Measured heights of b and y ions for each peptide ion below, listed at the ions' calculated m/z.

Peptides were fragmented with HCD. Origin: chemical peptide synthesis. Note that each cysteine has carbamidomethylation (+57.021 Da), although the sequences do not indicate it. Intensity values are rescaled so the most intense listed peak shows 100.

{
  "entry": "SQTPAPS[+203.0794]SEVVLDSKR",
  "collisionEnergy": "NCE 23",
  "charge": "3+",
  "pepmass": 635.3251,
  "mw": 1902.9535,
  "mz_array": [216.098,317.146,390.246,485.235,505.273,618.357,710.370,717.425,745.888,794.415,844.939],
  "intensity_array": [55,35,2,2,1,2,11,2,3,100,65],
  "assignment": ["b2","b3","y3","b5","y4","y5","y11²⁺","y6","y12²⁺","y13²⁺","y14²⁺"]
}

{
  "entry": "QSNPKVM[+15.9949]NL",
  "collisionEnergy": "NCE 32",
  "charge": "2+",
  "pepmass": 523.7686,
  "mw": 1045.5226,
  "mz_array": [132.102,216.098,246.145,278.148,327.682,330.141,359.202,393.180,401.200,416.223,427.194,458.221,492.249,555.289,620.344,717.396,801.392,831.439,915.435,918.471],
  "intensity_array": [19,40,26,2,2,14,8,28,4,2,7,23,34,3,20,100,10,28,5,16],
  "assignment": ["y1","b2","y2","b5²⁺","b6²⁺","b3","y6²⁺","y3","b7²⁺","y7²⁺","b4","b8²⁺","y4","b5","y5","y6","b7","y7","b8","y8"]
}

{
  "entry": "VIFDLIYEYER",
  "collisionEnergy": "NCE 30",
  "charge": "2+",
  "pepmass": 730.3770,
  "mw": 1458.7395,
  "mz_array": [175.119,213.160,304.162,360.228,467.225,475.255,588.339,596.267,701.423,759.331,872.415,985.499,1100.526,1247.594,1360.678],
  "intensity_array": [7,42,3,3,11,19,10,15,1,81,57,31,39,100,4],
  "assignment": ["y1","b2","y2","b3","y3","b4","b5","y4","b6","y5","y6","y7","y8","y9","y10"]
}

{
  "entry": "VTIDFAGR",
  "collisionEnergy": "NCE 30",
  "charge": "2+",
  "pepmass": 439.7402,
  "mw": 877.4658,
  "mz_array": [175.119,201.123,232.140,303.178,339.682,390.206,429.234,450.246,565.273,678.357,779.405],
  "intensity_array": [8,35,4,9,2,1,2,56,91,100,51],
  "assignment": ["y1","b2","y2","y3","y6²⁺","y7²⁺","b4","y4","y5","y6","y7"]
}

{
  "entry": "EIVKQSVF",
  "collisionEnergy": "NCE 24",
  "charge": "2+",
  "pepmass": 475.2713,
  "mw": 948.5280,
  "mz_array": [166.086,243.134,265.155,342.202,343.198,354.208,392.732,480.245,598.356,608.340,685.388,707.409,784.456],
  "intensity_array": [100,12,5,2,2,2,2,3,2,18,14,32,25],
  "assignment": ["y1","b2","y2","b3","b6²⁺","y6²⁺","b7²⁺","y4","b5","y5","b6","y6","b7"]
}

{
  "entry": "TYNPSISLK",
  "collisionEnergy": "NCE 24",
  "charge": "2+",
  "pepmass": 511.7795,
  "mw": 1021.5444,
  "mz_array": [147.113,260.197,265.118,322.703,347.229,379.161,379.724,461.256,547.345,644.398,758.441,921.504],
  "intensity_array": [11,3,39,1,2,10,10,3,4,57,100,3],
  "assignment": ["y1","y2","b2","y6²⁺","y3","b3","y7²⁺","y8²⁺","y5","y6","y7","y8"]
}

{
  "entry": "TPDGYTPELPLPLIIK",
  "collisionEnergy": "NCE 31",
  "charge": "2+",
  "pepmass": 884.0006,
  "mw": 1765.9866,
  "mz_array": [147.113,199.108,260.197,314.135,371.156,373.281,486.365,534.219,566.871,583.418,617.394,635.267,696.502,793.555,833.477,861.362,906.639,974.447,1035.681,1132.734,1184.583,1233.782,1394.720,1396.845,1453.866,1507.804,1568.893],
  "intensity_array": [8,9,15,11,17,6,1,28,7,38,4,32,2,34,9,4,11,12,4,100,14,35,4,4,6,2,5],
  "assignment": ["y1","b2","y2","b3","b4","y3","y4","b5","y10²⁺","y5","y11²⁺","b6","y6","y7","y15²⁺","b8","y8","b9","y9","y10","b11","y11","b13","y12","y13","b14","y14"]
}

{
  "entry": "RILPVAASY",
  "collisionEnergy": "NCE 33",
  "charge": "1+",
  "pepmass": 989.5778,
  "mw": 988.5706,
  "mz_array": [182.081,269.113,270.192,383.277,480.329,579.398,607.309,650.435,720.393,721.472,808.504],
  "intensity_array": [17,23,35,67,15,24,100,29,28,38,62],
  "assignment": ["y1","y2","b2","b3","b4","b5","y6","b6","y7","b7","b8"]
}

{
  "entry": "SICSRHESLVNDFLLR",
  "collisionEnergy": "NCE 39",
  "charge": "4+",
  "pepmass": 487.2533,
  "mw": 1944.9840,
  "mz_array": [175.119,201.123,201.147,274.681,288.203,361.154,371.177,401.287,435.698,479.214,535.756,548.355,585.290,604.287,642.312,663.382,699.825,741.346,777.425,870.389,876.494,957.421,1070.505,1169.573],
  "intensity_array": [64,19,2,2,73,3,7,100,31,85,32,26,7,8,6,12,9,9,5,14,2,9,8,2],
  "assignment": ["y1","b2","y3²⁺","y4²⁺","y2","b3","b6²⁺","y3","b7²⁺","b8²⁺","b9²⁺","y4","b10²⁺","b5","b11²⁺","y5","b12²⁺","b6","y6","b7","y7","b8","b9","b10"]
}